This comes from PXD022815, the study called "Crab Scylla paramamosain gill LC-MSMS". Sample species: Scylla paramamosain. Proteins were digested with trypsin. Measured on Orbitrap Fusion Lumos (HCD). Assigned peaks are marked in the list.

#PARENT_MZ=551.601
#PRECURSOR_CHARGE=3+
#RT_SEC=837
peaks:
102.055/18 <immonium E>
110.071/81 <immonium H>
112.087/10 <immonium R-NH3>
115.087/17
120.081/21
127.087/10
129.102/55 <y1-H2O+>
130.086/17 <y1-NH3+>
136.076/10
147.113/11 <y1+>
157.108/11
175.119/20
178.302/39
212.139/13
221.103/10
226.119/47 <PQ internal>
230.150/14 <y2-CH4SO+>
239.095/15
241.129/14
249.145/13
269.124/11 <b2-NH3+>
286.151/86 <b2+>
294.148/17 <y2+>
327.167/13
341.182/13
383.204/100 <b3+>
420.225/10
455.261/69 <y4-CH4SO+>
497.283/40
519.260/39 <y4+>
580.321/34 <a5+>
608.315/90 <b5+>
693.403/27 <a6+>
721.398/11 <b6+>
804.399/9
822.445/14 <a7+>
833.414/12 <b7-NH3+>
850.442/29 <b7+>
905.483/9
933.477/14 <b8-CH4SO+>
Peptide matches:
1) REPPQIEM[+15.9949]HPQM[+15.9949]K | 99%
Modified residues: oxidation on M8 and oxidation on M12
Monoisotopic mass: 1651.7810 Da
Matched intensity: 74%
Bond coverage: 8 of 12
Protein: Basement membrane-specific heparan sulfate proteoglycan core protein (O3P69_003490, A0AAW0UMJ9)
Residues: 1385-1397
Protein's organism: Scylla paramamosain
Neutral mass: 1651.781 Da
Order taken from the database: R1-E2, P4-Q5, M8-H9, P10-Q11